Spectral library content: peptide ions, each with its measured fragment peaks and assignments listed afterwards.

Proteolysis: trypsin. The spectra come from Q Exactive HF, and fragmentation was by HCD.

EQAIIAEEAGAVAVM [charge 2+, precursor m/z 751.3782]
102.06 = 19% [a1]; 104.05 = 13% [immonium M]; 129.07 = 24% [int. AG]; 133.03 = 12%
133.06 = 12%; 136.08 = 17%; 143.12 = 69% [int. AV-CO]; 147.08 = 15%
150.06 = 79% [y1]; 157.13 = 12%; 171.11 = 69% [int. AV]; 173.13 = 24%
186.12 = 12%; 200.10 = 11% [int. QA]; 201.09 = 12% [int. AE]; 201.12 = 14%
215.14 = 34%; 223.11 = 15%; 228.13 = 14% [int. GAV]; 240.10 = 52% [b2-H2O]
243.13 = 12%; 249.13 = 77% [y2]; 258.11 = 46% [b2]; 283.14 = 11%
299.17 = 14% [int. AGAV]; 311.14 = 100% [b3-H2O]; 315.17 = 14%; 329.15 = 71% [b3]
330.13 = 12% [int. AEE]; 340.17 = 11%; 396.23 = 35%; 414.23 = 10% [a4]
424.22 = 53% [b4-H2O]; 442.23 = 32% [b4]; 442.72 = 18%; 443.22 = 14%
458.19 = 18%; 460.28 = 11%; 478.24 = 36%; 506.75 = 67%
529.22 = 22%; 537.30 = 30% [b5-H2O]; 542.27 = 22%; 555.32 = 15% [b5]
571.27 = 17%; 608.35 = 13% [b6-H2O]; 626.35 = 15% [b6]; 627.33 = 11%
628.29 = 17%; 642.31 = 22%; 646.35 = 10%; 699.34 = 11%
741.38 = 12%; 755.39 = 30% [b7]; 759.44 = 15%; 826.43 = 13%
884.44 = 24% [b8]; 955.46 = 12% [b9]; 970.45 = 11%; 994.48 = 11% [b10-H2O]
1012.49 = 48% [b10]; 1044.57 = 11%; 1083.53 = 51% [b11]; 1086.53 = 11%
Reliability: very high

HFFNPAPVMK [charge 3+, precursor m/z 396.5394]
104.05 = 8% [immonium M]; 110.07 = 36% [immonium H]; 115.05 = 2%; 120.08 = 12% [immonium F]
124.08 = 2%; 129.09 = 1%; 129.10 = 23% [y1-H2O]; 130.09 = 11% [y1-NH3]
133.06 = 2%; 136.08 = 2%; 138.07 = 2%; 141.10 = 6% [int. PA-CO]
143.12 = 1%; 147.11 = 26% [y1]; 155.12 = 2%; 156.08 = 1%
169.10 = 4% [int. PA]; 169.13 = 36% [int. PV-CO]; 171.11 = 2%; 173.13 = 2%
175.12 = 5%; 197.13 = 48% [int. PV]; 199.18 = 8%; 202.61 = 4%
203.12 = 3%; 212.12 = 2%; 215.12 = 1%; 215.14 = 2%
227.18 = 2%; 237.64 = 6% [y4^2+]; 249.09 = 2%; 257.14 = 19% [a2]
260.14 = 7% [y2-H2O]; 261.13 = 2% [y2-NH3]; 267.15 = 2% [int. FF-CO]; 268.17 = 2% [int. APV]
273.63 = 3% [b4^2+]; 278.15 = 56% [y2]; 285.13 = 38% [b2]; 295.14 = 3% [int. FF]
299.64 = 10%; 321.16 = 1%; 321.69 = 3% [y6^2+]; 328.17 = 9% [int. PVM]
365.22 = 2% [int. PAPV]; 377.22 = 7% [y3]; 387.20 = 2%; 409.19 = 2% [int. FFN]
414.19 = 16% [b3-H2O]; 431.21 = 1%; 432.20 = 15% [b3]; 474.27 = 51% [y4]
501.22 = 7%; 518.25 = 13% [a4]; 528.23 = 3% [b4-H2O]; 529.22 = 2% [b4-NH3]
540.29 = 2%; 545.31 = 3% [y5]; 546.25 = 100% [b4]; 565.31 = 10%
593.34 = 2%; 642.36 = 2%; 678.39 = 4%; 823.54 = 1%
Reliability: very high